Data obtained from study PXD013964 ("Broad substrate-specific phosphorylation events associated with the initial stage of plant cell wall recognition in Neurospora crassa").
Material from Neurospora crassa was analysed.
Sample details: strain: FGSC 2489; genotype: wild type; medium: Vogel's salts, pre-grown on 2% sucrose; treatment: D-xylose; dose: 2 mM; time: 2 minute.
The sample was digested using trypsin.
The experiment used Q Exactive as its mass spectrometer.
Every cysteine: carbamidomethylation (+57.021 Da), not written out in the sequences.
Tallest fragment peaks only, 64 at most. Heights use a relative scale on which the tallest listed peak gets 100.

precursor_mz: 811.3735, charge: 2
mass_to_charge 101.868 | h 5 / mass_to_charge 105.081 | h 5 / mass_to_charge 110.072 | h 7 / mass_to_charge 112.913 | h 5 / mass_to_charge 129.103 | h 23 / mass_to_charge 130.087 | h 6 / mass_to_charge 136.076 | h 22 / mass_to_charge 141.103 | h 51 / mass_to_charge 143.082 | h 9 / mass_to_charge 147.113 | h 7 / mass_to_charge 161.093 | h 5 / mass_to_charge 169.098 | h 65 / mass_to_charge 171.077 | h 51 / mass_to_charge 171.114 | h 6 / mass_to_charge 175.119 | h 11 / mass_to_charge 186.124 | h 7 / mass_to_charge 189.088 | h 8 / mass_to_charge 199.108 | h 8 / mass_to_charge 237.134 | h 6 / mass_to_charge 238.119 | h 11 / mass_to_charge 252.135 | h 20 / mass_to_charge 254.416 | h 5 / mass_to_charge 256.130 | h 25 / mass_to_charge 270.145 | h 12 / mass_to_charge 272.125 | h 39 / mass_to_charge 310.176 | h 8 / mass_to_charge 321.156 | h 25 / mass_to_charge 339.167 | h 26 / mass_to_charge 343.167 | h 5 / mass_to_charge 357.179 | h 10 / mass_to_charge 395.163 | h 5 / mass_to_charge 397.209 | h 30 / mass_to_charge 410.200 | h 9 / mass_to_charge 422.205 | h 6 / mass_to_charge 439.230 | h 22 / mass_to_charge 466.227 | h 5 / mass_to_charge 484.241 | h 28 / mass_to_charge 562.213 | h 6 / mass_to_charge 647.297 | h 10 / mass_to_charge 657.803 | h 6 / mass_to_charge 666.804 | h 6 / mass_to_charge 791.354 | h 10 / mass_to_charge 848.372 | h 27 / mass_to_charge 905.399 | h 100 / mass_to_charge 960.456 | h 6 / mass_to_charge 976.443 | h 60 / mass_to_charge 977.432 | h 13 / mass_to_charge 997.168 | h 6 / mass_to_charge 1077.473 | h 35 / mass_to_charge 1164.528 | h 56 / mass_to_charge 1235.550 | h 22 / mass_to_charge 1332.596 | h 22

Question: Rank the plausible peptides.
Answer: TSTPASTAGGGSYSSYK
P(correct): 0.99

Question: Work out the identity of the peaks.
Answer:
129.10  y1-H2O
130.09  y1-NH3
136.08  imm. Y
141.10  internal PA-CO
147.11  y1
161.09  a2
169.10  internal PA
171.08  b2-H2O
171.11  internal TP-CO
189.09  b2
199.11  internal TP
238.12  internal PAS-H2O
252.14  internal TPA-H2O
256.13  internal PAS
270.15  internal TPA
272.13  b3-H2O
310.18  y2
357.18  internal STPA
397.21  y3
466.23  y4-H2O
484.24  y4
647.30  y5
657.80  y14-H2O++
666.80  y14++
791.35  y7
848.37  y8
905.40  y9
976.44  y10
1077.47  y11
1164.53  y12
1235.55  y13
1332.60  y14

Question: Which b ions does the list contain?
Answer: b2.

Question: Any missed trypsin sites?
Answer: The peptide contains none.

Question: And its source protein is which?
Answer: Actin cytoskeleton-regulatory complex protein pan-1 (pan-1, Q7SAT8), residues 976 to 992.

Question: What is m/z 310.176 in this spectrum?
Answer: You are looking at y2 at m/z 310.176, which corresponds to the last 2 residues (YK), charge 1+.